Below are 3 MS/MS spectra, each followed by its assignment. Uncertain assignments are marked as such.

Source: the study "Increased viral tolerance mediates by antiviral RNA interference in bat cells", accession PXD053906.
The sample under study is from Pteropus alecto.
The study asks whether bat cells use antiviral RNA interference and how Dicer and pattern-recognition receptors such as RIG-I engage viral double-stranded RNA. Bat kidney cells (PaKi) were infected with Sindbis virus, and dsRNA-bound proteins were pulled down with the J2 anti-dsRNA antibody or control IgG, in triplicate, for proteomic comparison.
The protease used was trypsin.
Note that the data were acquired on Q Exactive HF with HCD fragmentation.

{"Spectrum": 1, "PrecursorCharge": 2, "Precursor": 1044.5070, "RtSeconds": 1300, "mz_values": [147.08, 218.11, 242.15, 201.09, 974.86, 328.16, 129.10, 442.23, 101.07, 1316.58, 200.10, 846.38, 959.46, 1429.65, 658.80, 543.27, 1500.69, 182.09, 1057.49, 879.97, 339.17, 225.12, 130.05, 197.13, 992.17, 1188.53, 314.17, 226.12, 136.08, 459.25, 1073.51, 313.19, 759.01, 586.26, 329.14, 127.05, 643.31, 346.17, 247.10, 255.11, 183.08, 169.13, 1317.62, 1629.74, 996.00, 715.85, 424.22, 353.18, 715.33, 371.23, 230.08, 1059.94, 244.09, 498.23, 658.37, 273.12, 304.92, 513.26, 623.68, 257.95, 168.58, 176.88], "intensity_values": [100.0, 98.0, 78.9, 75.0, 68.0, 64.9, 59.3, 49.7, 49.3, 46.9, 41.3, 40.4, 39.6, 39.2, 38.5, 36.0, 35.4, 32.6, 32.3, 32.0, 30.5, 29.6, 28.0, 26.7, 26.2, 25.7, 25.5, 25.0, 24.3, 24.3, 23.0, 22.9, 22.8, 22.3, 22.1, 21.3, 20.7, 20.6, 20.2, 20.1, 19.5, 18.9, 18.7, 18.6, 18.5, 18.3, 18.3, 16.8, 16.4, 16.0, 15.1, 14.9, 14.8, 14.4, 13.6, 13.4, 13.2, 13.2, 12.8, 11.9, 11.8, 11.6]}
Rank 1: KLEGDSTDLNDQIAELQAQ (confident, 99%)
Mods: none
Precursor mass error: -1.2 ppm
Bond coverage: 13 of 18
Species: Pteropus alecto
Specificity: one end was not made by the enzyme
Ions assigned: 101.07 [immonium Q] | 130.05 [y1-NH3] | 147.08 [y1] | 200.10 [y2-H2O] | 201.09 [y2-NH3] | 218.11 [y2] | 242.15 [QI internal] | 244.09 [DQ internal] | 313.19 [QIA internal] | 314.17 [IAE internal] | 328.16 [y3-H2O] | 329.14 [y3-NH3] | 346.17 [y3] | 371.23 [b3] | 442.23 [y4-NH3] | 459.25 [y4] | 543.27 [b5] | 586.26 [b11-NH3++] | 658.80 [b12++] | 715.33 [b13++] | 846.38 [b8] | 959.46 [b9] | 1073.51 [b10] | 1188.53 [b11] | 1316.58 [b12] | 1500.69 [b14] | 1629.74 [b15]

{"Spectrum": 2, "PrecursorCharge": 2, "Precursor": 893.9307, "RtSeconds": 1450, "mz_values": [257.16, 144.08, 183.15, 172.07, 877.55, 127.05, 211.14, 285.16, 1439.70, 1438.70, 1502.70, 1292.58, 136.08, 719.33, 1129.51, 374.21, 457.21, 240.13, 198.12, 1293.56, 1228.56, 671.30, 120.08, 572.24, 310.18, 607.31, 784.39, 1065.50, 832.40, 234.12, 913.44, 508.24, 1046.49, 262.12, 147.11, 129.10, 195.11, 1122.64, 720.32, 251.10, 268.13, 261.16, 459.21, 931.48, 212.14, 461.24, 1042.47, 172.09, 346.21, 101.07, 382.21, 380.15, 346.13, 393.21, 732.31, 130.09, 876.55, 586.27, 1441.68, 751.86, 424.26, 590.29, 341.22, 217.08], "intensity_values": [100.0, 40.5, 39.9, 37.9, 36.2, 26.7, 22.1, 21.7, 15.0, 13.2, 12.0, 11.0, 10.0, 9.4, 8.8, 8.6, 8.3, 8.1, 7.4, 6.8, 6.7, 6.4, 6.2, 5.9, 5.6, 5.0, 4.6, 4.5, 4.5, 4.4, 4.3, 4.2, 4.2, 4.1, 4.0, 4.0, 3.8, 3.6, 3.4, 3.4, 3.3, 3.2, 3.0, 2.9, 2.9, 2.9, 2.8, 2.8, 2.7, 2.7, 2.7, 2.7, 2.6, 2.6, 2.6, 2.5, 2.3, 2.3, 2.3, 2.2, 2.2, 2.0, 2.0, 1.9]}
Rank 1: (cam)-NLPIYSEEIVDM(ox)YK (fairly confident, 90%)
Mods: carbamidomethylation on the N-terminus and oxidation on M12
Precursor mass error: -1.5 ppm
Bond coverage: 13 of 13
Species: Pteropus alecto
Ions assigned: 129.10 [y1-H2O] | 130.09 [y1-NH3] | 136.08 [immonium Y] | 144.08 [a1] | 147.11 [y1] | 172.07 [b1] | 183.15 [LP-CO internal] | 211.14 [LP internal] | 217.08 [SE internal] | 251.10 [YS internal] | 257.16 [a2] | 268.13 [b2-NH3] | 285.16 [b2] | 310.18 [y2] | 346.13 [SEE internal] | 374.21 [PIY internal] | 382.21 [b3] | 393.21 [y3-CH4SO] | 457.21 [y3] | 459.21 [SEEI internal] | 461.24 [PIYS internal] | 508.24 [y4-CH4SO] | 572.24 [y4] | 607.31 [y5-CH4SO] | 671.30 [y5] | 719.33 [PIYSEE internal] | 751.86 [y12++] | 784.39 [y6] | 913.44 [y7] | 1042.47 [y8] | 1129.51 [y9] | 1292.58 [y10] | 1502.70 [y12]

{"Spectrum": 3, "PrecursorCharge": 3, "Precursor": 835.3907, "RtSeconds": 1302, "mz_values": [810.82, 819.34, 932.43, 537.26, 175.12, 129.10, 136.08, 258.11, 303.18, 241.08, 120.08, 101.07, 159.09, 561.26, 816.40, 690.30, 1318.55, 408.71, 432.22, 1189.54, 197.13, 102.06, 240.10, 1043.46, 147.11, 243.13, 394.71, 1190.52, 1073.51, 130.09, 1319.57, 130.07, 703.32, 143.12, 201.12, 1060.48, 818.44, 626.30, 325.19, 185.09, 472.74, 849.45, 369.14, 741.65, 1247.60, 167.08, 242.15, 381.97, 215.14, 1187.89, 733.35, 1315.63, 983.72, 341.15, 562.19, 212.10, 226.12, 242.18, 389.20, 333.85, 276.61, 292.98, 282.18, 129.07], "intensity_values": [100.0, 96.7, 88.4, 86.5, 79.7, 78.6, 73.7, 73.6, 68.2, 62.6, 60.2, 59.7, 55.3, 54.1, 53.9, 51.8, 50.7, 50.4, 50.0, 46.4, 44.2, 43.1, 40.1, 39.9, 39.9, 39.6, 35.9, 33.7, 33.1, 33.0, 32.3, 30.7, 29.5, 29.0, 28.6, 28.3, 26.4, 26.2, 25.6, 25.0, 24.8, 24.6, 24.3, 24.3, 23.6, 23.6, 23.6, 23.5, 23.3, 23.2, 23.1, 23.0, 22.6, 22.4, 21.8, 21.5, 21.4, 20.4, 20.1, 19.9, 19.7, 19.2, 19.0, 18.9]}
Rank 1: (cam)-KM(ox)QQNIQELEEQLEEEEGAR (tentative, 40%) / K(cam)M(ox)QQNIQELEEQLEEEEGAR (doubtful, 10%)
Ions assigned for the leading candidate: 101.07 [immonium Q] | 102.06 [immonium E] | 167.08 [b2++] | 175.12 [y1] | 240.10 [EGA-H2O internal] | 258.11 [EGA internal] | 303.18 [y3] | 408.71 [b6++] | 432.22 [y4] | 472.74 [b7++] | 537.26 [b8++] | 561.26 [y5] | 690.30 [y6] | 703.32 [b5] | 816.40 [b6] | 819.34 [y7] | 932.43 [y8] | 1043.46 [y9-NH3] | 1060.48 [y9] | 1073.51 [b8] | 1189.54 [y10] | 1315.63 [b10] | 1318.55 [y11]